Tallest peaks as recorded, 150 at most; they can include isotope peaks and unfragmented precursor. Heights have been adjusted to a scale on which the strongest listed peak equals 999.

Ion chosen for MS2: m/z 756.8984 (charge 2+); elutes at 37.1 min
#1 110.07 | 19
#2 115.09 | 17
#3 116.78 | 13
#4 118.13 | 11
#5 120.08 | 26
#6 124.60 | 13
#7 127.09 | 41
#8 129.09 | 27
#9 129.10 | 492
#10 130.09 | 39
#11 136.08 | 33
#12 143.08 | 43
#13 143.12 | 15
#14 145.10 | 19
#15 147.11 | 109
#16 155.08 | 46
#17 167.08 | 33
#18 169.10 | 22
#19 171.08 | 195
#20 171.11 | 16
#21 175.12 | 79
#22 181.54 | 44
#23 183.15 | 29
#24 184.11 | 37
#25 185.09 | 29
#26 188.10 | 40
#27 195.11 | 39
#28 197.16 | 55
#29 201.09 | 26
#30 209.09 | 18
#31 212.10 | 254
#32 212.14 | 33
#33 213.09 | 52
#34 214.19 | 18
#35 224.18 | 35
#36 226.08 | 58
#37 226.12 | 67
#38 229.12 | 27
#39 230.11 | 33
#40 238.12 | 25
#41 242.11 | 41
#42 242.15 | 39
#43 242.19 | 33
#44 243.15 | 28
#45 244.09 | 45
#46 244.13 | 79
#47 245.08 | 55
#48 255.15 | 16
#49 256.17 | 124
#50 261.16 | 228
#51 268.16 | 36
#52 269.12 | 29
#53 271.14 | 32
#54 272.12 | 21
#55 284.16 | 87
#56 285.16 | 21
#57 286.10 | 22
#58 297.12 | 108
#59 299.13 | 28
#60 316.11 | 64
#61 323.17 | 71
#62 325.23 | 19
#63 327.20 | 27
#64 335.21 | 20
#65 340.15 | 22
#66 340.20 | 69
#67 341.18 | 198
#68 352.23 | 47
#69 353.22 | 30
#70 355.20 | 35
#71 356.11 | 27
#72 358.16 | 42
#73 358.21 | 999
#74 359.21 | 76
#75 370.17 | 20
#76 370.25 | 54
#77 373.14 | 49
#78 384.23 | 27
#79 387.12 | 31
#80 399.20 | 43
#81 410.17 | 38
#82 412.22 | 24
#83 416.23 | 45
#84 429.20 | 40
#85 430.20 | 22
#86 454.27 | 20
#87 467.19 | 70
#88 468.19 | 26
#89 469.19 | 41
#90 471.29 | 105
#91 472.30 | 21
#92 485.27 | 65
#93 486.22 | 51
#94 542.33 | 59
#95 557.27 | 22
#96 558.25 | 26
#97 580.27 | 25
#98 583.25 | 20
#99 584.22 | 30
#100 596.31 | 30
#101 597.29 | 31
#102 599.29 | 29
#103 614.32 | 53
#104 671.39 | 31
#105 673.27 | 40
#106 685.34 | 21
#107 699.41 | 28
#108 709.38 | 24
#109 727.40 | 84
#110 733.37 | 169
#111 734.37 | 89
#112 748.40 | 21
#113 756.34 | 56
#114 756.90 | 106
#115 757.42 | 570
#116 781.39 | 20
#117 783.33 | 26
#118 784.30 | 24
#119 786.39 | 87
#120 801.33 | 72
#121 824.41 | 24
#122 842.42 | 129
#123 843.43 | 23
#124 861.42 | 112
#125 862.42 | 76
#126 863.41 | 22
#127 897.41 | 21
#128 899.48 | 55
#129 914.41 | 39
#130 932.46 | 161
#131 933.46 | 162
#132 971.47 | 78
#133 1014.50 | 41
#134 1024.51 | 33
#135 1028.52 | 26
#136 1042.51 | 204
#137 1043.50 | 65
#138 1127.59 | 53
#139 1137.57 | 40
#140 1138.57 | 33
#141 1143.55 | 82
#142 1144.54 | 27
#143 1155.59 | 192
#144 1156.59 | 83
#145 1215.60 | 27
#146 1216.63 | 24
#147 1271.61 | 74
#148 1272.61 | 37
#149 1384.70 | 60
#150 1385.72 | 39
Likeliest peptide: KLQDEIDEALPNK
ID confidence: firm, 99%
PTMs: none
Theoretical neutral mass: 1511.7831 Da
Precursor error: -0.6 ppm
Backbone bonds with an ion: 12 of 12
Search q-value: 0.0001
Measured neutral mass: 1511.782 Da
Order not shown by the fragments: none
Explained peaks:
mz,ion
147.11,y1
261.16,y2
358.21,y3
471.29,y4
542.33,y5
786.39,y7
899.48,y8
1028.52,y9
1143.55,y10
1271.61,y11
1384.70,y12
242.19,b2
370.25,b3
485.27,b4
614.32,b5
727.40,b6
842.42,b7
971.47,b8
1042.51,b9
1155.59,b10
129.10,y1-H2O
130.09,y1-NH3
243.15,y2-H2O
244.13,y2-NH3
340.20,y3-H2O
341.18,y3-NH3
454.27,y4-NH3
224.18,b2-H2O
352.23,b3-H2O
353.22,b3-NH3
596.31,b5-H2O
597.29,b5-NH3
355.20,b6-H2O++
824.41,b7-H2O
1137.57,b10-H2O
214.19,a2
1127.59,a10
748.40,prec-NH3++
756.90,prec++
184.11,int(PN-CO)
201.09,int(EA)
212.10,int(PN)
229.12,int(ID)
242.15,int(LQ)
244.09,int(QD)
245.08,int(DE)
316.11,int(DEA)
340.15,int(DEI-H2O)
358.16,int(DEI)
373.14,int(QDE)
429.20,int(IDEA)
486.22,int(LQDE)
359.21,y3 isotope
472.30,y4 isotope
843.43,b7 isotope
1043.50,b9 isotope
1138.57,b10-H2O isotope
1156.59,b10 isotope
1272.61,y11 isotope
1385.72,y12 isotope

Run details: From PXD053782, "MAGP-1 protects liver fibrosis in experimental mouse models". The specimen is from Mus musculus. Recorded for this sample: material: liver extracellular matrix scaffold; genotype: wild type (Mfap2+/+ littermate); treatment: carbon tetrachloride (CCl4) injection; time: 8 weeks of CCl4; extract: decellularized insoluble matrix, in-solution digest. Enzymatic digestion was performed using trypsin. Mass spectrometer: LTQ Orbitrap Elite. Fragmentation method: HCD.